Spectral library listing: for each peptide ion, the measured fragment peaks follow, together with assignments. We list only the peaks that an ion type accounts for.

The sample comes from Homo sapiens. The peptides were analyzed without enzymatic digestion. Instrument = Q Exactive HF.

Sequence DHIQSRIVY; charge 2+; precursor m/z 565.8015
(84.045, 4)[imm Q-NH3] (86.097, 21)[imm L/I] (101.071, 3)[imm Q] (110.072, 23)[imm H] (112.088, 2)[imm R-NH3] (136.076, 7)[imm Y] (182.081, 5)[y1] (223.155, 5)[internal HI-CO] (225.099, 18)[a2] (235.082, 13)[b2-H2O]
(242.149, 2)[internal IQ] (251.150, 4)[internal HI] (253.093, 100)[b2] (281.151, 3)[y2] (348.166, 2)[b3-H2O] (360.185, 6)[b6-H2O^2] (366.177, 13)[b3] (369.188, 17)[b6^2] (372.198, 2)[internal QSR] (425.732, 7)[b7^2]
(475.265, 3)[b8^2] (485.282, 3)[internal IQSR] (494.237, 2)[b4] (508.289, 7)[y8^2] (637.366, 10)[y5] (737.363, 2)[b6] (747.411, 4)[y6-H2O] (748.395, 5)[y6-NH3] (765.425, 35)[y6] (878.509, 36)[y7]
P(correct): 0.99

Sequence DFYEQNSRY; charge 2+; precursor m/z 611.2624
(87.055, 2)[imm N] (88.040, 6)[a1] (101.071, 6)[imm Q] (102.055, 4)[imm E] (112.087, 3)[imm R-NH3] (120.081, 26)[imm F] (136.076, 97)[imm Y] (182.081, 5)[y1] (202.084, 3)[internal NS] (235.107, 100)[a2]
(243.108, 2)[internal QN] (245.092, 2)[b2-H2O] (263.102, 28)[b2] (265.118, 12)[internal YE-CO] (293.112, 10)[internal YE] (321.156, 3)[y2-NH3] (338.181, 3)[y2] (421.172, 2)[internal YEQ] (425.213, 9)[y3] (426.164, 2)[b3]
(522.228, 2)[y4-NH3] (539.257, 14)[y4] (649.303, 3)[y5-H2O] (650.290, 9)[y5-NH3] (667.314, 33)[y5] (778.347, 9)[y6-H2O] (779.332, 6)[y6-NH3] (796.357, 44)[y6] (942.390, 3)[y7-NH3] (959.421, 34)[y7]
P(correct): 0.99

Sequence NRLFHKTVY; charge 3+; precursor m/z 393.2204
(84.081, 63)[imm K-NH3] (86.097, 35)[imm L/I] (87.056, 6)[a1] (110.072, 80)[imm H] (120.081, 72)[imm F] (136.076, 100)[imm Y] (173.129, 7)[internal TV-CO] (182.081, 60)[y1] (201.123, 11)[internal TV] (254.125, 12)[b2-NH3]
(257.141, 4)[internal FH-CO] (266.160, 9)[internal HK] (271.151, 17)[b2] (285.134, 6)[internal FH] (334.683, 6)[b5^2] (356.239, 4)[a3] (367.206, 4)[b3-NH3] (384.236, 15)[b3] (390.222, 5)[b6-NH3^2] (398.732, 28)[b6^2]
(440.251, 13)[b7-H2O^2] (449.259, 18)[b7^2] (503.307, 7)[a4] (531.304, 20)[b4] (640.365, 9)[a5] (668.361, 18)[b5]
P(correct): 0.99